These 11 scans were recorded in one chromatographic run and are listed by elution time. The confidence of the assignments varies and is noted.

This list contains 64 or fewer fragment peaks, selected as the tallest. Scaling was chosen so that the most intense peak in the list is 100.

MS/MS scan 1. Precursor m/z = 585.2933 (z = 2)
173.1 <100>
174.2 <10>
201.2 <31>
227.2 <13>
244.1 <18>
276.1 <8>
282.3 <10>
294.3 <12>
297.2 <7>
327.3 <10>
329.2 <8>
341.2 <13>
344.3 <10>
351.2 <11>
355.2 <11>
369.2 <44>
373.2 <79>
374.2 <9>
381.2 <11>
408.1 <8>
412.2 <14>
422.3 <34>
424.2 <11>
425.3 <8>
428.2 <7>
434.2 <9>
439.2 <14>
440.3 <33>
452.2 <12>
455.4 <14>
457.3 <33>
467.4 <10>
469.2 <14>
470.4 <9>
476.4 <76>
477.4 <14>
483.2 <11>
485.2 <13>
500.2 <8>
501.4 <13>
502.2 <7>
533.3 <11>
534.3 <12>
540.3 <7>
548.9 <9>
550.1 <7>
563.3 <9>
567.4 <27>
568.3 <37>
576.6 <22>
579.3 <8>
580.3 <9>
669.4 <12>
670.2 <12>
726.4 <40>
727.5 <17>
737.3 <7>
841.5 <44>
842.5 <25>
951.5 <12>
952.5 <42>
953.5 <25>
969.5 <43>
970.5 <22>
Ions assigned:
  276.1 y2+ +EK
  373.2 y3+ +P
  501.4 y4+ +Q
  726.4 y7+ +GPA
  841.5 y8+ +N[+0.9840]
  969.5 y9+ +Q
  485.2 y9++
  201.2 b2+ +TV
  329.2 b3+ +Q
  951.5 y9-H2O+
  952.5 y9-NH3+
  580.3 b6-H2O+
  173.1 a2+
  483.2 b5-H2O+ or y4-H2O+
  669.4 y6+ or b7+
  576.6 parent-H2O++
  374.2 y3+ 13C
  727.5 y7+ 13C
  842.5 y8+ 13C
  953.5 y9-NH3+ 13C
  970.5 y9+ 13C
Likeliest peptide: TVQN[+0.9840]GPAQPEK
Certainty: 45%
Alternatives: TVQNGPAQ[+0.9840]PEK [20%]
Localization is not certain.
Observed mass: 1168.572 Da

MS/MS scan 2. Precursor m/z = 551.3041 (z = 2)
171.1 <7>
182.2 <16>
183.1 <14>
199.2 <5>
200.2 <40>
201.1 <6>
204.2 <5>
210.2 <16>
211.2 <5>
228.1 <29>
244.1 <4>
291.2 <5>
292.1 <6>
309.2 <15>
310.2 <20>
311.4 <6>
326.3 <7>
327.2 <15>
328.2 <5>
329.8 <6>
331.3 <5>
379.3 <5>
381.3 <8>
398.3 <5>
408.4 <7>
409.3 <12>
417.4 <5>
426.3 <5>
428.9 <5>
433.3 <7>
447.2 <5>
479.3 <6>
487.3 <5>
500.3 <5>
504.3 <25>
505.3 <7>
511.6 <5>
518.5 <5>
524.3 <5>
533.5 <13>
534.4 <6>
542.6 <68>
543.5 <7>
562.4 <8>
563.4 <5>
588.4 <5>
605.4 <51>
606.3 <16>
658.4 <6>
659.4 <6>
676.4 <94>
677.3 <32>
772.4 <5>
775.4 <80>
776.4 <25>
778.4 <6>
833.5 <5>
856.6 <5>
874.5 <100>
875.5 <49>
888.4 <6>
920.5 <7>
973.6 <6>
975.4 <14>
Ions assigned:
  447.2 y4+
  504.3 y5+ +G
  605.4 y6+ +T
  676.4 y7+ +A
  775.4 y8+ +V
  874.5 y9+ +V
  973.6 y10+ +V
  228.1 b2+ +QV
  327.2 b3+ +V
  426.3 b4+ +V
  588.4 y6-NH3+
  658.4 y7-H2O+
  210.2 b2-H2O+
  309.2 b3-H2O+
  310.2 b3-NH3+
  408.4 b4-H2O+
  409.3 b4-NH3+
  479.3 b5-H2O+
  200.2 a2+
  398.3 a4+
  542.6 parent-H2O++
  505.3 y5+ 13C
  606.3 y6+ 13C
  677.3 y7+ 13C
  776.4 y8+ 13C
  875.5 y9+ 13C
Likeliest peptide: QVVVATGSNAR
Certainty: 99%
Alternatives: n/a
Backbone bonds with an ion: 7 of 10; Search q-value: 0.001; Observed mass: 1100.594 Da; Order not shown by the fragments: S8-R11

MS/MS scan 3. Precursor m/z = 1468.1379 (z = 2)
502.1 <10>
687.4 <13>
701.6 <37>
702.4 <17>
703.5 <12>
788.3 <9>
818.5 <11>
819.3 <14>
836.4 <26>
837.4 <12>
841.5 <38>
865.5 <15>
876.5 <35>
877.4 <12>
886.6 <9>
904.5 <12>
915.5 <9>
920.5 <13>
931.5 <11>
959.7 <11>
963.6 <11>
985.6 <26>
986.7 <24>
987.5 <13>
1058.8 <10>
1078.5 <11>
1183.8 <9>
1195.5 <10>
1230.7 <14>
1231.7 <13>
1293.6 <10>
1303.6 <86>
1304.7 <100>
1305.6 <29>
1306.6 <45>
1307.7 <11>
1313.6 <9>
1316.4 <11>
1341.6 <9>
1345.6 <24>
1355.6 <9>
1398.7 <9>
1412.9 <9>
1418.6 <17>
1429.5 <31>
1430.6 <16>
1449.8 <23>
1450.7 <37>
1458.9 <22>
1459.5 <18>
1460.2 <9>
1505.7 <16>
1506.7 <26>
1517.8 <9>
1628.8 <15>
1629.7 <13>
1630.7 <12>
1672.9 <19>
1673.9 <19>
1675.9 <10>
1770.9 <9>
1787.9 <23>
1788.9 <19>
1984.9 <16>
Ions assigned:
  836.4 y8+
  1078.5 y10+ +QN
  1418.6 y13+ +PNE
  1505.7 y14+ +S
  876.5 b7+
  1429.5 b12+
  1984.9 b17+
  819.3 y8-NH3+
  1303.6 y12-H2O+
  1458.9 parent-H2O++
  837.4 y8+ 13C
  877.4 b7+ 13C
  1430.6 b12+ 13C
Likeliest peptide: MDEQTRDPNLNDSPNEQNPTSSESTK at M+1
Certainty: 55%
Alternatives: n/a
Observed mass: 2934.261 Da (M+1 peak)

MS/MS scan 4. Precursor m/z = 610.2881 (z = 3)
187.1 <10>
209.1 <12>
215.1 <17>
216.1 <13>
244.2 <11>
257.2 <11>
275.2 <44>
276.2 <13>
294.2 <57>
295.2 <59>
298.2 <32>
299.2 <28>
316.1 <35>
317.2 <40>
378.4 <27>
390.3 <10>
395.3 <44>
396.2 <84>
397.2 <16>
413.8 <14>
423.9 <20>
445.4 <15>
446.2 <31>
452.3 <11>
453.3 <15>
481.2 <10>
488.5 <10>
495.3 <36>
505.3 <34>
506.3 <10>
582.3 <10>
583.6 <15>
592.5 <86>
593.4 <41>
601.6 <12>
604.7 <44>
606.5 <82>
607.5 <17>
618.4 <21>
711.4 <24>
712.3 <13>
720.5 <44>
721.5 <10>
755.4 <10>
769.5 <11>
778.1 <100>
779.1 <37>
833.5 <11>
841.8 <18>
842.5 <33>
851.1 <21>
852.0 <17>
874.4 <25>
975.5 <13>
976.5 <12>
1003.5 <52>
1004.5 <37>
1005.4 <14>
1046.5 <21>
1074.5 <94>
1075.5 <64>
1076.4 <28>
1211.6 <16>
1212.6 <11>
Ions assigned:
  275.2 y2+ +KK
  390.3 y3+ +D
  505.3 y4+ +N[+0.9840]
  618.4 y5+ +I
  755.4 y6+ +H
  378.4 y6++
  413.8 y7++ +A
  582.3 b4+
  711.4 b5+ +E
  874.4 b6+ +Y
  1003.5 b7+ +E
  1074.5 b8+ +A
  1211.6 b9+ +H
  606.5 b9++
  720.5 b11++ +IN[+0.9840]
  778.1 b12++ +D
  257.2 y2-H2O+
  604.7 parent-H2O+++
  506.3 y4+ 13C
  712.3 b5+ 13C
  1004.5 b7+ 13C
  1075.5 b8+ 13C
  1212.6 b9+ 13C
Likeliest peptide: YFRDEYEAHIN[+0.9840]DKK
Certainty: 98%
Alternatives: n/a
Backbone bonds with an ion: 9 of 13; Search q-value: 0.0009; Observed mass: 1827.842 Da; Order not shown by the fragments: Y1-D4

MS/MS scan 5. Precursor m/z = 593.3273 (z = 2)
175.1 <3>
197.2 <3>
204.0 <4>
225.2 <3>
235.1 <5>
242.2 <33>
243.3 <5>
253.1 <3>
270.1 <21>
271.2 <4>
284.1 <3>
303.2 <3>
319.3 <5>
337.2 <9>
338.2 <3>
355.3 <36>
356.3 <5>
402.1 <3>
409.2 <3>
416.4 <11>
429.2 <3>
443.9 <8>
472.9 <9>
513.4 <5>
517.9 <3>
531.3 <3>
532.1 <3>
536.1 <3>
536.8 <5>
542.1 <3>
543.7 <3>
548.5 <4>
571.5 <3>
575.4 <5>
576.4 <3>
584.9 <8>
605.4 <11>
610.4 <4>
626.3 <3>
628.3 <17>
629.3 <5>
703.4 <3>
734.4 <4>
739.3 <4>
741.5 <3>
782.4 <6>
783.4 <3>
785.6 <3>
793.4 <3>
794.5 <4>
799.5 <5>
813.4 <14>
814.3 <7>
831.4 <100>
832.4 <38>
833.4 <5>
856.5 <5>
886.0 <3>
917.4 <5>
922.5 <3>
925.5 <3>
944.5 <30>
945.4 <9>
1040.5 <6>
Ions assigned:
  319.3 y3+ +N[+0.9840]GK
  605.4 y6+ +GTQ
  303.2 y6++
  734.4 y7+ +E
  831.4 y8+ +P
  416.4 y8++
  944.5 y9+ +I
  472.9 y9++
  536.8 y10++ +K
  242.2 b2+ +LK
  355.3 b3+ +I
  739.3 b7+
  429.2 y4-H2O+
  531.3 y5-NH3+
  813.4 y8-H2O+
  225.2 b2-NH3+
  337.2 b3-H2O+
  610.4 a6+
  356.3 b3+ 13C
  832.4 y8+ 13C
  945.4 y9+ 13C
Likeliest peptide: LKIPEGTQN[+0.9840]GK
Certainty: 95%
Alternatives: n/a
Backbone bonds with an ion: 7 of 10; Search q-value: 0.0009; Observed mass: 1184.640 Da; Order not shown by the fragments: G6-T7, N9-K11

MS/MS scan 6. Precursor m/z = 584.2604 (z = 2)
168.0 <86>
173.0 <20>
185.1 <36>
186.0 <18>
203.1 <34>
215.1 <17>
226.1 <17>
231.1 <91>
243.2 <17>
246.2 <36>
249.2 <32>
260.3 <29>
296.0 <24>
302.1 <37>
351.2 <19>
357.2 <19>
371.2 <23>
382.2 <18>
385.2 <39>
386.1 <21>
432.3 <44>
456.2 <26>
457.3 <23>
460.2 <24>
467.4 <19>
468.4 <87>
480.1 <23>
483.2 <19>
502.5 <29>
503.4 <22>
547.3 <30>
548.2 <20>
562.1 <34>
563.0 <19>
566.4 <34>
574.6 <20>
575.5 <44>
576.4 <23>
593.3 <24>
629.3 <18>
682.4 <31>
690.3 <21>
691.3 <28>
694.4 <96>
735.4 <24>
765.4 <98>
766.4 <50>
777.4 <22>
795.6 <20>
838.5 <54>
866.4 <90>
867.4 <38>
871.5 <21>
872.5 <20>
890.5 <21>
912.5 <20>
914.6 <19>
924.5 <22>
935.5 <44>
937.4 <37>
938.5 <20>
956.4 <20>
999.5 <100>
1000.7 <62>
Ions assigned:
  246.2 y2+ +VK
  432.3 y4+ +GE
  547.3 y5+ +N[+0.9840]
  694.4 y6+ +F
  765.4 y7+ +A
  866.4 y8+ +T
  937.4 y9+ +A
  231.1 b2+ +DD
  302.1 b3+ +A
  357.2 y3-H2O+
  385.2 b4-H2O+
  456.2 b5-H2O+
  203.1 a2+
  593.3 a6+
  575.5 parent-H2O++
  766.4 y7+ 13C
  867.4 y8+ 13C
  938.5 y9+ 13C
Likeliest peptide: DDATAFN[+0.9840]GEVK
Certainty: 98%
Alternatives: n/a
Backbone bonds with an ion: 7 of 10; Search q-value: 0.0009; Observed mass: 1166.506 Da; Order not shown by the fragments: G8-E9, V10-K11

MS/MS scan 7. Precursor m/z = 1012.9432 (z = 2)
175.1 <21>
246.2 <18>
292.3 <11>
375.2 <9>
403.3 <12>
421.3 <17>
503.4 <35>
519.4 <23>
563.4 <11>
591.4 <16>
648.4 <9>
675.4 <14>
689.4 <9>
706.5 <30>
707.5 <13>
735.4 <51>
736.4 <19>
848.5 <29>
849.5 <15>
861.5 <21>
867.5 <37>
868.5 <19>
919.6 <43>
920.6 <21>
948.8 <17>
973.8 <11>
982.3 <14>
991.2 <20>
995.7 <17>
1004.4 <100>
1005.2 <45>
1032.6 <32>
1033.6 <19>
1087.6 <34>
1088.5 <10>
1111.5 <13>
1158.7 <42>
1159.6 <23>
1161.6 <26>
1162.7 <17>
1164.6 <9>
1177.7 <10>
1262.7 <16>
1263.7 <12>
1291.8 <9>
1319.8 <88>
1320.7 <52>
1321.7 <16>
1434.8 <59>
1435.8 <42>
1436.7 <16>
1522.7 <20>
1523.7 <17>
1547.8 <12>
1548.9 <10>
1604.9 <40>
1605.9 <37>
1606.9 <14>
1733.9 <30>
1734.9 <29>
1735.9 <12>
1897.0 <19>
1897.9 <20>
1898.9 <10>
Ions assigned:
  175.1 y1+ +R
  246.2 y2+ +A
  375.2 y3+ +E
  503.4 y4+ +Q
  675.4 y6+ +GD
  861.5 y7+ +W
  1087.6 y9+ +PE
  1158.7 y10+ +A
  1523.7 y13+ +VE[+21.9819]D
  948.8 y17++
  867.5 b8+
  1164.6 b11+ +APE
  1522.7 b14+ +WGD
  1004.4 parent-H2O++
  868.5 b8+ 13C
  1088.5 y9+ 13C
  1159.6 y10+ 13C
Likeliest peptide: EAVTTVEDAPEWGDQEAR + a sodium ion in place of a proton (+21.982 Da) (site open)
Certainty: 90%
Alternatives: n/a
Observed mass: 2023.872 Da

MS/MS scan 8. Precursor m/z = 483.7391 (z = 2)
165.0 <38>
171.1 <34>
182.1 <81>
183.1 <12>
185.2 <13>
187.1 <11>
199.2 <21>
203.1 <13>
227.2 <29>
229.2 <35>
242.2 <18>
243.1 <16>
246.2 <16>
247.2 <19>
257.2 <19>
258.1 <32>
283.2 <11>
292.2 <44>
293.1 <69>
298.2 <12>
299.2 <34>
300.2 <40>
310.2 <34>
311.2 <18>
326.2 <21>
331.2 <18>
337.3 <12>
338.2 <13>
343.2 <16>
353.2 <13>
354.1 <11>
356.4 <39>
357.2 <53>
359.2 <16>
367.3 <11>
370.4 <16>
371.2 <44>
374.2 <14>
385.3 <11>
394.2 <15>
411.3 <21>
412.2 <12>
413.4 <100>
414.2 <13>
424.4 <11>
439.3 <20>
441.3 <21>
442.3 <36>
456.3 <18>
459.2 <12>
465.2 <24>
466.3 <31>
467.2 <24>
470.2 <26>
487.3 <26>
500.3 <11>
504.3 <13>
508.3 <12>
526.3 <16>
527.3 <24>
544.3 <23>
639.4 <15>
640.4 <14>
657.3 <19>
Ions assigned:
  182.1 y1+ +Y
  310.2 y2+ +Q
  171.1 b2+ +GI
  299.2 b3+ +Q
  356.4 b4+ +G
  487.3 b5+ +M
  544.3 b6+ +G
  657.3 b7+ +L
  292.2 y2-H2O+
  338.2 b4-H2O+
  470.2 b5-NH3+
  526.3 b6-H2O+
  527.3 b6-NH3+
  639.4 b7-H2O+
Likeliest peptide: GIQGMGLQY
Certainty: 99%
Alternatives: n/a
Backbone bonds with an ion: 7 of 8; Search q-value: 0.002; Observed mass: 965.464 Da; Termini: one end was not made by the enzyme; Order not shown by the fragments: G1-I2

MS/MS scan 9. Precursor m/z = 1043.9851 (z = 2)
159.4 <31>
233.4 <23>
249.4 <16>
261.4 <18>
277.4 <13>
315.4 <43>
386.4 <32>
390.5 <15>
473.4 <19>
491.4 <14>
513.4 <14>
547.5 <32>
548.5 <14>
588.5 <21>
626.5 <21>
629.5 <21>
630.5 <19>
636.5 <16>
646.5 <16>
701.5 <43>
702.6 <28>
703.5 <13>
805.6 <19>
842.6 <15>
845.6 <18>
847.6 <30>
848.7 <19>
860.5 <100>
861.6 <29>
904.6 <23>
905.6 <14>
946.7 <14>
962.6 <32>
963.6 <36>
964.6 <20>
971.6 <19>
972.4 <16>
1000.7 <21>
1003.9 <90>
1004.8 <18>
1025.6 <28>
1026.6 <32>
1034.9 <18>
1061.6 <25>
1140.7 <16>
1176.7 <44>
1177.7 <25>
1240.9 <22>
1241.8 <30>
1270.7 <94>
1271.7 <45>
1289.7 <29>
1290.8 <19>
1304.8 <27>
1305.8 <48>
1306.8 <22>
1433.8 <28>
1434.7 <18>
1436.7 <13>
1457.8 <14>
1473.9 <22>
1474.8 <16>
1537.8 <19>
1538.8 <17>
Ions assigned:
  547.5 y5+
  646.5 y6+ +V
  847.6 y8+ +SN
  962.6 y9+ +D
  1061.6 y10+ +V
  1176.7 y11+ +D
  1289.7 y12+ +I
  1436.7 y13+ +M[+15.9949]
  1537.8 y14+ +T
  315.4 b3+ +GAW
  386.4 b4+ +A
  1025.6 b9+
  473.4 y4-NH3+
  629.5 y6-NH3+
  636.5 y12-H2O++
  1034.9 parent-H2O++
  159.4 Imm-W
  548.5 y5+ 13C
  848.7 y8+ 13C
  1177.7 y11+ 13C
  1290.8 y12+ 13C
  1538.8 y14+ 13C
Likeliest peptide: GAWAYTM[+15.9949]IDVDSNVGEDVK at M+1
Certainty: 90%
Alternatives: n/a
Backbone bonds with an ion: 11 of 18; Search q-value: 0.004; Observed mass: 2085.956 Da (M+1 peak); Order not shown by the fragments: G1-W3, S12-N13, G15-K19

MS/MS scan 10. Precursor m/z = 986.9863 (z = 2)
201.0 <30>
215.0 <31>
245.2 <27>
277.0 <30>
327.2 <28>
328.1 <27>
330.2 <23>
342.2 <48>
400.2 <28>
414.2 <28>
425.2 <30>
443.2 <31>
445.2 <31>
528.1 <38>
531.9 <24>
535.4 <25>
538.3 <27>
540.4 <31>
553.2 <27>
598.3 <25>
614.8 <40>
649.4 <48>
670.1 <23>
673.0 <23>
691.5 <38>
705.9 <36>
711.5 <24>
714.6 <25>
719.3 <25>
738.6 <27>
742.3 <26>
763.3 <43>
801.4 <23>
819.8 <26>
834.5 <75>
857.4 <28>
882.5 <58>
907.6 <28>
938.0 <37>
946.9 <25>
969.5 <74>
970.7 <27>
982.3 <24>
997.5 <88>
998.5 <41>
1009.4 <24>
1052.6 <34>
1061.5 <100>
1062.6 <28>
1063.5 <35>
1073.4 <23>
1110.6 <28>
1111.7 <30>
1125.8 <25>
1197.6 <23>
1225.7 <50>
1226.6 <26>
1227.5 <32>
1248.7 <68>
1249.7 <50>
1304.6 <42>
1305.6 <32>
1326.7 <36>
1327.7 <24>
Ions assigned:
  763.3 y6+
  834.5 y7+ +A
  997.5 y8+ +Y
  1110.6 y9+ +I
  1225.7 y10+ +D
  1326.7 y11+ +T
  998.5 y8+ 13C
  1226.6 y10+ 13C
  1327.7 y11+ 13C
Likeliest peptide: FESGLITDIYAPNFETR
Certainty: 90%
Alternatives: n/a
Backbone bonds with an ion: 6 of 16; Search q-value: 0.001; Observed mass: 1971.958 Da; Order not shown by the fragments: F1-I6, P12-R17

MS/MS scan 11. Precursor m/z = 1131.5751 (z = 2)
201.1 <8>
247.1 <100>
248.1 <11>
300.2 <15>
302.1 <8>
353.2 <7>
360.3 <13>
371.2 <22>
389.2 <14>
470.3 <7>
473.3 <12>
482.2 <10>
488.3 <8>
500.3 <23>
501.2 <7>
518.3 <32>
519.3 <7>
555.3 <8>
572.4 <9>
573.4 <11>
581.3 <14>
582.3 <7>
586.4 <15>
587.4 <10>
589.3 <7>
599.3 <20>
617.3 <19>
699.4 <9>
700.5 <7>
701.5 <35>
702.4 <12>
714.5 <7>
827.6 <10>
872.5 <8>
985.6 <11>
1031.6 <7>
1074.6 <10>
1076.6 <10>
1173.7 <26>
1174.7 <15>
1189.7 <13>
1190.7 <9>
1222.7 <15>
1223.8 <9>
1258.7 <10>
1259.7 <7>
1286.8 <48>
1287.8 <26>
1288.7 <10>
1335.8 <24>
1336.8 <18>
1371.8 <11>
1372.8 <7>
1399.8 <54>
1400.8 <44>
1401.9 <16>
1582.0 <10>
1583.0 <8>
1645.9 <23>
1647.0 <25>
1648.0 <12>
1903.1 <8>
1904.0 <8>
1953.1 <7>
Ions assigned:
  247.1 y2+ +PM
  360.3 y3+ +I
  473.3 y4+ +I
  572.4 y5+ +V
  1174.7 y10+
  1645.9 y15+
  389.2 b4+
  518.3 b5+ +E
  617.3 b6+ +V
  714.5 b7+ +P
  827.6 b8+ +L
  1031.6 b10+ +GF
  1189.7 b12+ +GT
  1903.1 b18+
  555.3 y5-NH3+
  701.5 y6-H2O+
  300.2 b3-H2O+
  371.2 b4-H2O+
  500.3 b5-H2O+
  599.3 b6-H2O+
  589.3 a6+
  519.3 b5+ 13C
  702.4 y6-H2O+ 13C
  1190.7 b12+ 13C
  1647.0 y15+ 13C
  1904.0 b18+ 13C
Likeliest peptide: ESTAEVPLGFGTKPEM[+15.9949]VIIPM
Certainty: 99%
Alternatives: n/a
Backbone bonds with an ion: 12 of 20; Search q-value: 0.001; Observed mass: 2261.136 Da; Termini: one end was not made by the enzyme; Order not shown by the fragments: E1-A4, G9-F10, K13-M16, P20-M21

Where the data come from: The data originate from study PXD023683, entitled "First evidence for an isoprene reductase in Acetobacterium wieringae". Cleaved with trypsin. The peptide ions were fragmented by HCD; the mass spectrometer was Orbitrap Fusion Lumos. The fragment scans are low resolution (about ±0.5 m/z).